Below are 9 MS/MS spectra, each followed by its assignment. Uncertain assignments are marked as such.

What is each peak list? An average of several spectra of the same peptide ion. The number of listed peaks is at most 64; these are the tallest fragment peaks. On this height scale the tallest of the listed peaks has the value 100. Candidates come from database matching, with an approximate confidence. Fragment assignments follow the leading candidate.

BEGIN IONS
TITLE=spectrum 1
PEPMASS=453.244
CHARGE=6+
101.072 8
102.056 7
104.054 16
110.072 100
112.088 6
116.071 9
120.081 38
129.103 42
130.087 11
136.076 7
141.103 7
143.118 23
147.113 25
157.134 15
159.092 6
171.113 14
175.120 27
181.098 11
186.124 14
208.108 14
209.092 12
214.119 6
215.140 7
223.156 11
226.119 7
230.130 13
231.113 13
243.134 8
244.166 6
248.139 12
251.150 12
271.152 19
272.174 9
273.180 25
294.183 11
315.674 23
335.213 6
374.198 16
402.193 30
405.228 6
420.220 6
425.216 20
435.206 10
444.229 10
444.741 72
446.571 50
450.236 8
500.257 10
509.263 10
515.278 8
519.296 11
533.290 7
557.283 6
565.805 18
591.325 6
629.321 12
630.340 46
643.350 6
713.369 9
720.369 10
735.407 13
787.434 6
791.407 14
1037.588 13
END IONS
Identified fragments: 175.120 [y1], 420.220 [y4], 557.283 [y5], 713.369 [y7], 1037.588 [y10], 519.296 [y10 2+], 787.434 [y15 2+], 271.152 [b2], 402.193 [b3], 515.278 [b4], 629.321 [b5], 643.350 [y12-NH3 2+], 374.198 [a3], 101.072 [Q immonium], 104.054 [M immonium], 110.072 [H immonium], 112.088 [R-NH3 immonium]
Top hit: RNMINVALNN[Deamidated]GTLQHPVKGVHTGSR (moderate, 70%) / RNMINVALN[Deamidated]NGTLQHPVKGVHTGSR (very weak, 15%)

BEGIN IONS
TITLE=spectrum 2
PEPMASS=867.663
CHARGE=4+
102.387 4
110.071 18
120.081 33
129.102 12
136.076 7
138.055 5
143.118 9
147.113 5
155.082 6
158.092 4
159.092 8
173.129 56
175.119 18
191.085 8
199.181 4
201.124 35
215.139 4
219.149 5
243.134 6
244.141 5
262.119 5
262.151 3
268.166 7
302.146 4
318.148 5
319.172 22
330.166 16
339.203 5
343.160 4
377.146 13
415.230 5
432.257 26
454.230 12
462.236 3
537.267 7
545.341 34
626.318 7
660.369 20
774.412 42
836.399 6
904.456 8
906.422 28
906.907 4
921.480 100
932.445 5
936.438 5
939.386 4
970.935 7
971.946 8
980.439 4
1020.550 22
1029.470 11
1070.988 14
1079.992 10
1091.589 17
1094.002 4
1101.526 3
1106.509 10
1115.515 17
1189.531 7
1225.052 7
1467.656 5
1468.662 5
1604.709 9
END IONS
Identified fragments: 175.119 [y1], 262.151 [y2], 319.172 [y3], 432.257 [y4], 545.341 [y5], 660.369 [y6], 774.412 [y7], 921.480 [y8], 1020.550 [y9], 1091.589 [y10], 201.124 [b2], 330.166 [b3], 939.386 [b9], 1467.656 [b14], 1604.709 [b15], 936.438 [b18 2+], 1029.470 [b20 2+], 1079.992 [b21 2+], 1115.515 [b22 2+], 158.092 [y1-NH3], 244.141 [y2-H2O], 302.146 [y3-NH3], 415.230 [y4-NH3], 904.456 [y8-NH3], 1070.988 [b21-H2O 2+], 1106.509 [b22-H2O 2+], 173.129 [a2], 155.082 [int. PG], 215.139 [int. LE-CO], 243.134 [int. LE], 262.119 [int. FN], 268.166 [int. PGL], 318.148 [int. M[Oxidation]AV], 339.203 [int. PGLA], 343.160 [int. NDI], 377.146 [int. FND], 454.230 [int. PGLAD], 110.071 [H immonium], 120.081 [F immonium], 159.092 [W immonium], 1468.662 [b14 isotope]
Top hit: SLEANN[Deamidated]GHDGTWIAHPGLADTAM[Oxidation]AVFNDILGSR (moderate, 80%) / SLEAN[Deamidated]NGHDGTWIAHPGLADTAM[Oxidation]AVFNDILGSR (very weak, 15%)

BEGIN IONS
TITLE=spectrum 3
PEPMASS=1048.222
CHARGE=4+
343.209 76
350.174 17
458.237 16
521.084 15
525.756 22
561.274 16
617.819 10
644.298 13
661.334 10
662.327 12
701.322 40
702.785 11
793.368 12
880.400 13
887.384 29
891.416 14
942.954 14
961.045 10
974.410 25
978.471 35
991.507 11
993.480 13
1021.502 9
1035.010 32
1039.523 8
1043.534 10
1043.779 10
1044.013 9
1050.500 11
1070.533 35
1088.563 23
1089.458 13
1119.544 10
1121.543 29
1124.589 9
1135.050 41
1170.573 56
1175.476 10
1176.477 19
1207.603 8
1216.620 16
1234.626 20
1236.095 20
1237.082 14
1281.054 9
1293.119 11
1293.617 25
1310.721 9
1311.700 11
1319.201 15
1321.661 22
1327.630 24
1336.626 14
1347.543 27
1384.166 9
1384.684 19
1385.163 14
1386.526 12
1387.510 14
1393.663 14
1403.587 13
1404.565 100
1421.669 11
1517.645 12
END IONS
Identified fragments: 343.209 [y3], 458.237 [y4], 644.298 [y6], 701.322 [y7], 887.384 [y9], 974.410 [y10], 1176.477 [y12], 1347.543 [y14], 1404.565 [y15], 702.785 [y15 2+], 1517.645 [y16], 662.327 [b6], 793.368 [b7], 880.400 [b8], 993.480 [b9], 1050.500 [b10], 525.756 [b10 2+], 1121.543 [b11], 561.274 [b11 2+], 1234.626 [b12], 617.819 [b12 2+], 1321.661 [b13], 661.334 [b13 2+], 942.954 [b18 2+], 978.471 [b19 2+], 1035.010 [b20 2+], 1070.533 [b21 2+], 1135.050 [b22 2+], 1170.573 [b23 2+], 1236.095 [b24 2+], 1393.663 [b27 2+], 1216.620 [b12-H2O]
Top hit: RFDTAAMSIGALSPEAHEALAEAMN[Deamidated]SIGGNSN[Deamidated]SGEGGEDPAR (strong, 95%) / RFDTAAMSIGALSPEAHEALAEAMN[Deamidated]SIGGN[Deamidated]SNSGEGGEDPAR (very weak, 5%)

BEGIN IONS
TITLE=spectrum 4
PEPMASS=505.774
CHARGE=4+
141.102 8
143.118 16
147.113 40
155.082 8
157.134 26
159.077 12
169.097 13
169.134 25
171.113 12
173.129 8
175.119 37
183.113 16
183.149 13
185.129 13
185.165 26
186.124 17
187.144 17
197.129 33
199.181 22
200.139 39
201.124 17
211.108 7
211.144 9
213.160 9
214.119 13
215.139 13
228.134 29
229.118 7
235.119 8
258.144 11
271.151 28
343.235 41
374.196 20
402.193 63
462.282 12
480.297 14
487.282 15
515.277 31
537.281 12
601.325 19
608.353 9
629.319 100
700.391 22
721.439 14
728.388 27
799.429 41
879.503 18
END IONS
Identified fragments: 147.113 [y1], 343.235 [y3], 480.297 [y4], 608.353 [y5], 721.439 [y6], 879.503 [y8], 271.151 [b2], 402.193 [b3], 515.277 [b4], 258.144 [b4 2+], 629.319 [b5], 728.388 [b6], 799.429 [b7], 462.282 [y4-H2O], 374.196 [a3], 487.282 [a4], 601.325 [a5], 700.391 [a6], 143.118 [int. VA-CO], 157.134 [int. AL-CO], 159.077 [int. GT], 169.134 [int. PV-CO], 171.113 [int. VA], 185.129 [int. AL], 186.124 [int. NV-CO], 187.144 [int. TL-CO], 197.129 [int. PV], 200.139 [int. IN-CO], 214.119 [int. NV], 215.139 [int. TL], 228.134 [int. IN], 235.119 [int. HP]
Top hit: RNMINVALNN[Deamidated]GTLQHPVK (strong, 85%) / RNMINVALN[Deamidated]NGTLQHPVK (very weak, 15%)

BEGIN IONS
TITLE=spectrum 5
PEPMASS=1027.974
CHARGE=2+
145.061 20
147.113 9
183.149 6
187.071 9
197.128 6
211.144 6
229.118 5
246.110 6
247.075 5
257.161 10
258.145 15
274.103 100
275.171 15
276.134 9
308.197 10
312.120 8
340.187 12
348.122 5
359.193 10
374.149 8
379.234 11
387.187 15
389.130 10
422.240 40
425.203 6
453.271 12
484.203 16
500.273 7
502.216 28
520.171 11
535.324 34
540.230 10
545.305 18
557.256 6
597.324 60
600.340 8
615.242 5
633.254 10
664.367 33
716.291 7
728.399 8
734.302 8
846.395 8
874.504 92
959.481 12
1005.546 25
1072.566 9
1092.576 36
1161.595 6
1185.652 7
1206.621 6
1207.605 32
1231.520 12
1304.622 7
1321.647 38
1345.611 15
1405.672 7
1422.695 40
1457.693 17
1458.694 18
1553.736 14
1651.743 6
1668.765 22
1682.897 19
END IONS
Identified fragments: 147.113 [y1], 275.171 [y2], 422.240 [y3], 535.324 [y4], 664.367 [y5], 874.504 [y7], 1005.546 [y8], 1092.576 [y9], 1207.605 [y10], 1321.647 [y11], 1422.695 [y12], 1553.736 [y13], 1668.765 [y14], 145.061 [b2], 274.103 [b3], 387.187 [b4], 502.216 [b5], 633.254 [b6], 734.302 [b7], 257.161 [y2-H2O], 258.145 [y2-NH3], 1304.622 [y11-NH3], 1405.672 [y12-NH3], 1651.743 [y14-NH3], 484.203 [b5-H2O], 615.242 [b6-H2O], 716.291 [b7-H2O], 246.110 [a3], 359.193 [a4], 183.149 [int. PI-CO], 187.071 [int. GE], 211.144 [int. PI], 229.118 [int. ID], 247.075 [int. DM], 276.134 [int. FQ], 340.187 [int. PIE], 348.122 [int. DMT], 453.271 [int. PIEL], 600.340 [int. PIELF], 728.399 [int. PIELFQ]
Top hit: SGEIDMTNN[Deamidated]SMPIELFQK (strong, 95%) / SGEIDMTN[Deamidated]NSMPIELFQK (very weak, 5%)

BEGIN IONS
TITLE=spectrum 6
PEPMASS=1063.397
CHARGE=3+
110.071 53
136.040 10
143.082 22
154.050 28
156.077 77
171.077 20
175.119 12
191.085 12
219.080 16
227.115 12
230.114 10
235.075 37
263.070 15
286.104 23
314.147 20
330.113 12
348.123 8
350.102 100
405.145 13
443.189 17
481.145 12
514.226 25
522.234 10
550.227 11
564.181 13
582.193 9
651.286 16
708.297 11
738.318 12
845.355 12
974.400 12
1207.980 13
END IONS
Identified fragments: 156.077 [y1], 227.115 [y2], 314.147 [y3], 443.189 [y4], 514.226 [y5], 651.286 [y6], 738.318 [y7], 235.075 [b2], 350.102 [b3], 481.145 [b4], 582.193 [b5], 171.077 [b2-CH4SO], 286.104 [b3-CH4SO], 564.181 [b5-H2O], 191.085 [int. MS-CO], 219.080 [int. MS], 230.114 [int. TQ], 263.070 [int. M[Oxidation]D], 330.113 [int. DMT-H2O], 348.123 [int. DMT], 550.227 [int. PEGEH], 110.071 [H immonium]
Top hit: SM[Oxidation]DMTQPEGEHSAHEGMEGM[Oxidation]DMSHAESAH (very weak, 35%) / SM[Oxidation]DMTQPEGEHSAHEGM[Oxidation]EGMDMSHAESAH (very weak, 35%) / SM[Oxidation]DMTQPEGEHSAHEGMEGMDM[Oxidation]SHAESAH (very weak, 15%) / something else (very weak, 15%)

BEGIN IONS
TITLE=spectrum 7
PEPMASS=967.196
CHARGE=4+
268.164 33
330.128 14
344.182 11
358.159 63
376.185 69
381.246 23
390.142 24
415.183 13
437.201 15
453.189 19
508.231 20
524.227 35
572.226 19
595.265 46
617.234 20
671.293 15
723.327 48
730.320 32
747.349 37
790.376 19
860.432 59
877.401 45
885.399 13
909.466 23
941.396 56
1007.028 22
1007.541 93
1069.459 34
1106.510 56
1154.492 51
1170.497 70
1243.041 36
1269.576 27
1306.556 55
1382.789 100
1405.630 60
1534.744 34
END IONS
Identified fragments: 453.189 [y3], 524.227 [y4], 595.265 [y5], 723.327 [y6], 941.396 [y8], 1069.459 [y9], 1170.497 [y10], 1269.576 [y11], 790.376 [y7-CH4SO], 877.401 [y8-CH4SO], 1106.510 [y10-CH4SO], 617.234 [b6-H2O], 730.320 [b7-H2O], 376.185 [int. FID]
Top hit: SGMN[Deamidated]PFLLDSEDVFIDLLTDSGTGAVTQSMQAAM[Oxidation]MR (very weak, 30%) / SGMN[Deamidated]PFLLDSEDVFIDLLTDSGTGAVTQSMQAAMM[Oxidation]R (very weak, 25%) / something else (weak, 45%)

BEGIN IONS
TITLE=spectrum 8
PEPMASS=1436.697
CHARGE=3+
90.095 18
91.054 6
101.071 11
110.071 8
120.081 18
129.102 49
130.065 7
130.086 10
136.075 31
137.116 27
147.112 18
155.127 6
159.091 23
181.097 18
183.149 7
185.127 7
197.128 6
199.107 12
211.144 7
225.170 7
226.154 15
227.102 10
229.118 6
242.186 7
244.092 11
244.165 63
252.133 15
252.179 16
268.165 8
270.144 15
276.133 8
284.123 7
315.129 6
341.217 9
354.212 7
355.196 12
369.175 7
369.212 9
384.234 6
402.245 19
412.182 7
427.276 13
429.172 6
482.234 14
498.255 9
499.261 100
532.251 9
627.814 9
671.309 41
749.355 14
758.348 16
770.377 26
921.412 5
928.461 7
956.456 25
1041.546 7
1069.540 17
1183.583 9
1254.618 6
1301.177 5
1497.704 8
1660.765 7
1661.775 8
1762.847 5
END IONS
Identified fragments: 147.112 [y1], 244.165 [y2], 532.251 [y4], 758.348 [y6], 921.412 [y7], 1762.847 [y14], 384.234 [b4], 499.261 [b5], 671.309 [b7], 770.377 [b8], 956.456 [b9], 1069.540 [b10], 1183.583 [b11], 1254.618 [b12], 627.814 [b12 2+], 1497.704 [b14], 749.355 [b14 2+], 1660.765 [b15], 129.102 [y1-H2O], 130.086 [y1-NH3], 226.154 [y2-H2O], 354.212 [y3-H2O], 355.196 [y3-NH3], 252.179 [b2-H2O], 482.234 [b5-NH3], 928.461 [a9], 1041.546 [a10], 181.097 [int. PT-H2O], 199.107 [int. PT], 227.102 [int. PE], 229.118 [int. VE], 244.092 [int. NE], 252.133 [int. PTA-H2O], 270.144 [int. PTA], 276.133 [int. FQ], 315.129 [int. ANE], 369.212 [int. PTAV], 429.172 [int. NANE], 498.255 [int. PTAVE], 101.071 [Q immonium], 120.081 [F immonium], 136.075 [Y immonium], 159.091 [W immonium], 1661.775 [b15 isotope]
Top hit: RLGGN[Deamidated]GDVWLNANEYPTAVEFQLTQQTLNRYPEC[Carbamidomethyl]QPK (strong, 90%)

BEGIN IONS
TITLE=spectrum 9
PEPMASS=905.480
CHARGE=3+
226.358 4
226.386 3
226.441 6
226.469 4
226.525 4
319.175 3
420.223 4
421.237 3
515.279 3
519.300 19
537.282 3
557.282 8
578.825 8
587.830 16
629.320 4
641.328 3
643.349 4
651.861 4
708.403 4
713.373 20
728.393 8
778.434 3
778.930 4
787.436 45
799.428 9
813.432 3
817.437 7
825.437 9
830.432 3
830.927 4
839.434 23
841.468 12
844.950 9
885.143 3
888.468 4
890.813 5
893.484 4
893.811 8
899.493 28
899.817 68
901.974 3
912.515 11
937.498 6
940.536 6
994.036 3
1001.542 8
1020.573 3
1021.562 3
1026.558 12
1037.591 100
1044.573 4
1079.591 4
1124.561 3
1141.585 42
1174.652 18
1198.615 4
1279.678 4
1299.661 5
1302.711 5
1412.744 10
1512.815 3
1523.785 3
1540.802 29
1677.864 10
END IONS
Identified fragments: 319.175 [y3], 420.223 [y4], 557.282 [y5], 713.373 [y7], 841.468 [y8], 421.237 [y8 2+], 940.536 [y9], 1037.591 [y10], 519.300 [y10 2+], 1174.652 [y11], 587.830 [y11 2+], 1302.711 [y12], 651.861 [y12 2+], 708.403 [y13 2+], 787.436 [y15 2+], 844.950 [y16 2+], 901.974 [y17 2+], 994.036 [y19 2+], 1279.678 [y24 2+], 515.279 [b4], 629.320 [b5], 728.393 [b6], 799.428 [b7], 912.515 [b8], 1026.558 [b9], 1141.585 [b10], 1198.615 [b11], 1299.661 [b12], 1412.744 [b13], 1540.802 [b14], 1677.864 [b15], 839.434 [b15 2+], 937.498 [b17 2+], 1001.542 [b18 2+], 1079.591 [b20 2+], 1020.573 [y10-NH3], 578.825 [y11-H2O 2+], 643.349 [y12-NH3 2+], 778.434 [y15-H2O 2+], 778.930 [y15-NH3 2+], 1124.561 [b10-NH3], 641.328 [b12-H2O 2+], 1523.785 [b14-NH3], 830.432 [b15-H2O 2+], 830.927 [b15-NH3 2+], 1512.815 [a14], 899.817 [precursor-NH3 3+], 1021.562 [y10-NH3 isotope]
Top hit: RNMINVALNN[Deamidated]GTLQHPVKGVHTGSR (very strong, 99%)

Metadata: Taxonomy: Escherichia coli. Tandem mass spectra were obtained by HCD.